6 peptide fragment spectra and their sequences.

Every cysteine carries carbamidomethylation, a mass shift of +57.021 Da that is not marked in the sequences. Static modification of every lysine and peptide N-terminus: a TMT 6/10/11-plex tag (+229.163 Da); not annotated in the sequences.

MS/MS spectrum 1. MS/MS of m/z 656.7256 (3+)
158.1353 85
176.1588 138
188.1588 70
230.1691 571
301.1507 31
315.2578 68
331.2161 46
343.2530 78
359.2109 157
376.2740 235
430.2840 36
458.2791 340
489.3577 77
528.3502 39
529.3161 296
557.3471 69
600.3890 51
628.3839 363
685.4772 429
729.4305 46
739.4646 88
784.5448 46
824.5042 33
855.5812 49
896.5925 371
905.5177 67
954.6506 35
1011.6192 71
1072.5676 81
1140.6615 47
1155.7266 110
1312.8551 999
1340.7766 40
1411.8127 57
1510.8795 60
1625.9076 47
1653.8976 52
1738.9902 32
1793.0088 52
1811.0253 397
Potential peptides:
  LDVATVEDYKK | secure
Theoretical neutral mass: 1967.1548 Da
Mass error: +0.1 ppm
Bonds covered: 9 of 10
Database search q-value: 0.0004
Observed mass: 1967.155 Da
Order not shown by the fragments: Y9-K10
Peak assignments: 230.1691 intact tag, 315.2578 a(1), 343.2530 b(1), 376.2740 y(1), 430.2840 a(2), 458.2791 b(2), 557.3471 b(3), 600.3890 a(4), 628.3839 b(4), 729.4305 b(5), 896.5925 y(3), 1011.6192 y(4), 1072.5676 b(8), 1140.6615 y(5), 1340.7766 y(7), 1411.8127 y(8), 1510.8795 y(9), 1625.9076 y(10)

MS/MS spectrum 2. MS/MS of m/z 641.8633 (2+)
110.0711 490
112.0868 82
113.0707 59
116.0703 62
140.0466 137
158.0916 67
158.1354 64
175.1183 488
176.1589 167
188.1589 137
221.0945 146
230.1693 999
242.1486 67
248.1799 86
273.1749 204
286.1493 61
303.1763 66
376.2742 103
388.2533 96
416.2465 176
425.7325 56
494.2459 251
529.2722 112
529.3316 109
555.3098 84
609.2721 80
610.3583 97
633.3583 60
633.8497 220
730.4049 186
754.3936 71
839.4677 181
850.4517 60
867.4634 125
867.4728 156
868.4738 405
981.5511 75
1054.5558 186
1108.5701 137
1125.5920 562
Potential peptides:
  WINSHLQR | secure
Theoretical neutral mass: 1281.7145 Da
Mass error: -1.9 ppm
Bonds covered: 6 of 7
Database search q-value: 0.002
Protein: Spectrin beta chain (NEMVEDRAFT_v1g165235, A7S1C0)
Position in protein: 33-40
Taxon: Nematostella vectensis
Observed mass: 1281.712 Da
Order not shown by the fragments: N3-S4
Peak assignments: 110.0711 H immonium, 112.0868 R-NH3 immonium, 158.0916 y(1)-NH3, 175.1183 y(1), 230.1693 intact tag, 286.1493 y(2)-NH3, 303.1763 y(2), 388.2533 a(1), 416.2465 b(1), 529.3316 b(2), 730.4049 b(4), 754.3936 y(6), 839.4677 a(5), 867.4634 b(5), 867.4728 y(7)

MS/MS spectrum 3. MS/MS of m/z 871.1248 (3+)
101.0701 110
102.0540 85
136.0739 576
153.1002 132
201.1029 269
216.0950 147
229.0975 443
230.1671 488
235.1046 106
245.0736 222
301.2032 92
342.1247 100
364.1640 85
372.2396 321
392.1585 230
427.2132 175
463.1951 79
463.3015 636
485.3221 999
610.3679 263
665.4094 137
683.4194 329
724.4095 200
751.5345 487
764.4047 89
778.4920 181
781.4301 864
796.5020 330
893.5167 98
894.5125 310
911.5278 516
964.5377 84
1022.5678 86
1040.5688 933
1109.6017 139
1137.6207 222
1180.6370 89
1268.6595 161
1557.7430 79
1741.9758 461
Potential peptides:
  AALPTIDEPMYASQLGNFSK | secure
Theoretical neutral mass: 2610.3769 Da
Mass error: -9.3 ppm
Bonds covered: 17 of 19
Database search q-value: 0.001
Protein: Talin (NEMVEDRAFT_v1g159935, A7RL15)
Position in protein: 1022-1041
Taxon: Nematostella vectensis
Observed mass: 2610.353 Da
Order not shown by the fragments: P4-T5, S19-K20
Peak assignments: 101.0701 Q immonium, 102.0540 E immonium, 136.0739 Y immonium, 201.1029 PM-CO internal, 216.0950 SQ internal, 229.0975 PM internal, 230.1671 intact tag, 235.1046 YA internal, 245.0736 DE internal, 301.2032 b(1), 342.1247 DEP internal, 372.2396 b(2), 392.1585 PMY internal, 427.2132 PTID internal, 463.1951 PMYA internal, 463.3015 y(2), 485.3221 b(3), 610.3679 y(3), 665.4094 b(5)-H2O, 683.4194 b(5), 724.4095 y(4), 764.4047 y(5)-NH3, 778.4920 b(6)-H2O, 781.4301 y(5), 796.5020 b(6), 893.5167 b(7)-H2O, 894.5125 y(6), 911.5278 b(7), 1022.5678 y(7), 1040.5688 b(8), 1109.6017 y(8), 1137.6207 b(9), 1180.6370 y(9), 1268.6595 b(10)

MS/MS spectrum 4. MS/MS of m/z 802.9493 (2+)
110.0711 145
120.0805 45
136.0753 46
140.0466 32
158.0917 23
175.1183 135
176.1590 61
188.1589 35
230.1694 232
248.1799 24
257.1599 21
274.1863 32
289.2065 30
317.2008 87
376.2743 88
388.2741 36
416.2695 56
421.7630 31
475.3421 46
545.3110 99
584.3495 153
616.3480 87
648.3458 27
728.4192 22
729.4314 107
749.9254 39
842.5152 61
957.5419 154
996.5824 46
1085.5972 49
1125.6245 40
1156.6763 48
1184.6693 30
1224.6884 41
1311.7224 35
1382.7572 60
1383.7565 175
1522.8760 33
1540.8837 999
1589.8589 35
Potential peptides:
  SVEALLDQVM[+15.9949]VR | secure
Theoretical neutral mass: 1603.8806 Da
Mass error: +2.1 ppm
Bonds covered: 11 of 11
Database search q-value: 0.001
Protein: small monomeric GTPase (NEMVEDRAFT_v1g227824, A7RER3)
Position in protein: 176-187
Taxon: Nematostella vectensis
Observed mass: 1603.884 Da
Order not shown by the fragments: none
Peak assignments: 158.0917 y(1)-NH3, 175.1183 y(1), 230.1694 intact tag, 257.1599 y(2)-NH3, 274.1863 y(2), 289.2065 a(1), 317.2008 b(1), 388.2741 a(2), 416.2695 b(2), 545.3110 b(3), 584.3495 y(5)-CH4SO, 616.3480 b(4), 648.3458 y(5), 729.4314 b(5), 842.5152 b(6), 957.5419 b(7), 996.5824 y(9)-CH4SO, 1085.5972 b(8), 1125.6245 y(10)-CH4SO, 1156.6763 a(9), 1184.6693 b(9), 1224.6884 y(11)-CH4SO

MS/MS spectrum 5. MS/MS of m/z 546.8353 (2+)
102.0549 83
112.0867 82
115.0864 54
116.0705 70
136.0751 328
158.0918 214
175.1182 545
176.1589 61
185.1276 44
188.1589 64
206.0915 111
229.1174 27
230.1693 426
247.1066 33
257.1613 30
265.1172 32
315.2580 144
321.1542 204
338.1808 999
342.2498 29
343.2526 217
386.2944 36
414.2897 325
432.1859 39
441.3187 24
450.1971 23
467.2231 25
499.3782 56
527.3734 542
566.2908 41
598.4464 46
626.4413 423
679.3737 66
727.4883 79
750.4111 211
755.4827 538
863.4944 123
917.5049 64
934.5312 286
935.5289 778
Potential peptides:
  LALVEYR | secure
Theoretical neutral mass: 1091.6542 Da
Mass error: +1.7 ppm
Bonds covered: 6 of 6
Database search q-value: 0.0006
Protein: VWFA domain-containing protein (NEMVEDRAFT_v1g98739, A7RZA7)
Position in protein: 55-61
Taxon: Nematostella vectensis
Observed mass: 1091.656 Da
Order not shown by the fragments: none
Peak assignments: 102.0549 E immonium, 112.0867 R-NH3 immonium, 136.0751 Y immonium, 158.0918 y(1)-NH3, 175.1182 y(1), 185.1276 AL internal, 229.1174 VE internal, 230.1693 intact tag, 315.2580 a(1), 321.1542 y(2)-NH3, 338.1808 y(2), 343.2526 b(1), 386.2944 a(2), 414.2897 b(2), 450.1971 y(3)-NH3, 467.2231 y(3), 499.3782 a(3), 527.3734 b(3), 566.2908 y(4), 598.4464 a(4), 626.4413 b(4), 679.3737 y(5), 727.4883 a(5), 750.4111 y(6), 755.4827 b(5)

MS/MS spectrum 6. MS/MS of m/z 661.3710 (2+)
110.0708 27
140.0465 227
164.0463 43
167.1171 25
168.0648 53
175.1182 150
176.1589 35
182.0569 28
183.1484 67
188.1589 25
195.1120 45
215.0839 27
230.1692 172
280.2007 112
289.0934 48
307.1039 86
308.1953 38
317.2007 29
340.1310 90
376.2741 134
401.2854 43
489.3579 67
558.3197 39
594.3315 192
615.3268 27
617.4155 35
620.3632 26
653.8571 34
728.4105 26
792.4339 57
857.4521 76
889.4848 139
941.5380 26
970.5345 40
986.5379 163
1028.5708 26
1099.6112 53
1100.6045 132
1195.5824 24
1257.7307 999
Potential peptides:
  SASGM[+15.9949]LELLR | probable
Theoretical neutral mass: 1320.7274 Da
Mass error: +0.0 ppm
Bonds covered: 3 of 9
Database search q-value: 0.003
Protein: Uncharacterized protein (NEMVEDRAFT_v1g247373, A7STU3)
Position in protein: 371-380
Taxon: Nematostella vectensis
Observed mass: 1320.727 Da
Order not shown by the fragments: A2-E7
Peak assignments: 175.1182 y(1), 230.1692 intact tag, 317.2007 b(1), 401.2854 y(3), 615.3268 b(5)-CH4SO, 728.4105 b(6)-CH4SO, 857.4521 b(7)-CH4SO, 941.5380 y(9)-CH4SO, 970.5345 b(8)-CH4SO

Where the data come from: In terms of species, the sample is from Nematostella vectensis. Proteins were digested with trypsin. The experiment used Q Exactive as its mass spectrometer.